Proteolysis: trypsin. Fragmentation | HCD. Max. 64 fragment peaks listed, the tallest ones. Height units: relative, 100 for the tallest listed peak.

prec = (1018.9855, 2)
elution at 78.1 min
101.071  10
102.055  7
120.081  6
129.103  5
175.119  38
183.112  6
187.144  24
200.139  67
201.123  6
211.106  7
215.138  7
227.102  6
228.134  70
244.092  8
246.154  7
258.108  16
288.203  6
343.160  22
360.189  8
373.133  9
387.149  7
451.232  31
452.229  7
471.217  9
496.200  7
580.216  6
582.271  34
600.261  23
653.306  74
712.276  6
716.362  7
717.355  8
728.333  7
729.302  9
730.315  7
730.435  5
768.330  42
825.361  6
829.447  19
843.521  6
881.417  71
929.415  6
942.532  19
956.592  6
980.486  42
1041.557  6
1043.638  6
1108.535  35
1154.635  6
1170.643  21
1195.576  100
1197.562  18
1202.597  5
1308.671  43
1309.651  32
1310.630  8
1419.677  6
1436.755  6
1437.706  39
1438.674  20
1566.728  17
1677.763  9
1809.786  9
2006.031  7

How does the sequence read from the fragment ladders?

Precursor m/z = 1018.9855, charge = 2+, neutral mass = 2035.956 Da.

From the C-terminus, the y series, with water plus one proton (19.018) as its origin:
y1 175.119: +156.101 = R
y3 451.232: +276.113 = tentatively E + F, order unknown
y4 582.271: +131.039 = M
y5 653.306: +71.035 = A
y6 768.330: +115.024 = D
y7 881.417: +113.087 = L/I
y8 980.486: +99.069 = V
y9 1108.535: +128.049 = Q
y10 1195.576: +87.041 = S
y11 1308.671: +113.095 = L/I
y12 1437.706: +129.035 = a mass that would fit E
Going from the last y ion to the whole peptide (MH+): 599.26 = a gap, not read here

Series: b; read from: N-terminus; start: a proton (1.007):
b2 228.134: +227.127 = tentatively A + R, or L/I + N, or Q + V, order unknown
b3 343.160: +115.026 = D
b4 471.217: +128.057 = Q
b5 600.261: +129.044 = E
b6 729.302: +129.041 = a mass that would fit E
b8 929.415: +200.113 = tentatively L/I + S, or T + V, order unknown

Together the steps give [227.127 Da]DQE[129.041 Da]LSQVLDAM[276.113 Da]R, with each open stretch written as its mass. Each L may be isoleucine.

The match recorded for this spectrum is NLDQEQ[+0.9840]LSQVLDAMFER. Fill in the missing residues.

227.127 Da is NL, whose residues add up to 227.127.
129.041 Da is Q[+0.9840], whose residues add up to 129.043.
276.113 Da is FE, whose residues add up to 276.111.
Its calculated mass is 2035.952 Da, and the precursor gives 2035.956.

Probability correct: 99%
What each peak is: 101.071 immonium Q, 102.055 immonium E, 120.081 immonium F, 175.119 y1, 183.112 internal LS-H2O, 200.139 a2, 201.123 internal LS, 211.106 b2-NH3, 228.134 b2, 244.092 internal DQ, 258.108 internal QE, 343.160 b3, 373.133 internal DQE, 387.149 internal QEQ[+0.9840], 451.232 y3, 471.217 b4, 582.271 y4, 600.261 b5, 653.306 y5, 712.276 b6-NH3, 729.302 b6, 768.330 y6, 825.361 b7-NH3, 881.417 y7, 929.415 b8, 980.486 y8, 1108.535 y9, 1195.576 y10, 1308.671 y11, 1419.677 y12-H2O, 1437.706 y12, 1438.674 b13-NH3, 1566.728 y13, 1677.763 y14-NH3